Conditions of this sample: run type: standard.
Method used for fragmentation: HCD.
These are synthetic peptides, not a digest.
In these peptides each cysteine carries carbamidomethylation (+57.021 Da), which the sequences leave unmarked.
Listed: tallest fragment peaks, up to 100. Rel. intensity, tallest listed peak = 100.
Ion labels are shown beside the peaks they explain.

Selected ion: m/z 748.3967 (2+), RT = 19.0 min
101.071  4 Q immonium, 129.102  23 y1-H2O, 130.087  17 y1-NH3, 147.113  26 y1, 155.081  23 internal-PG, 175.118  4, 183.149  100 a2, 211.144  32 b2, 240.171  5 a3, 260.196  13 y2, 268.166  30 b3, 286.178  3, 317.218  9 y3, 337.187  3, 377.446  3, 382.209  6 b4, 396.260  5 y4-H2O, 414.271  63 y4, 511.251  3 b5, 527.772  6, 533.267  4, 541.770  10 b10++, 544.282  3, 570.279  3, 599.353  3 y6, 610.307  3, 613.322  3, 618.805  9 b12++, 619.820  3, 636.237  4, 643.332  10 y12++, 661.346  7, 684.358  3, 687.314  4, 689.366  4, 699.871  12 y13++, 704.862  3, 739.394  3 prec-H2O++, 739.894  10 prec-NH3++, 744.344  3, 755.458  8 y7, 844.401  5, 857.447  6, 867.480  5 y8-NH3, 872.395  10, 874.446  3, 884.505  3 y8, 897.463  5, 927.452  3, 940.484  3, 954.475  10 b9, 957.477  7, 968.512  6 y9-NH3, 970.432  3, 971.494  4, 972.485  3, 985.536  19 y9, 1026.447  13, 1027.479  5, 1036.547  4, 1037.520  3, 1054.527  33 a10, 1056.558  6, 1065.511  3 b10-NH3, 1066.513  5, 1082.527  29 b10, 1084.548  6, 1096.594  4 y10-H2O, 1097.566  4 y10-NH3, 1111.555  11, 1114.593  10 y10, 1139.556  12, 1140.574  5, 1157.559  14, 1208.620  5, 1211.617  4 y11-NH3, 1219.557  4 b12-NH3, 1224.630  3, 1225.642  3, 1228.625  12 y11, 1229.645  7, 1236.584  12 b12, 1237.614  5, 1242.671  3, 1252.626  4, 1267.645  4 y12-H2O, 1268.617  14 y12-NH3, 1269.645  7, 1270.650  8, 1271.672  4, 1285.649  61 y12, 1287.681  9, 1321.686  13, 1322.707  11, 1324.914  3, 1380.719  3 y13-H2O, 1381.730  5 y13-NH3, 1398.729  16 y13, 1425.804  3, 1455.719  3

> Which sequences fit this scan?
PLGNETERGQPGLK
Assignment confidence: 0.99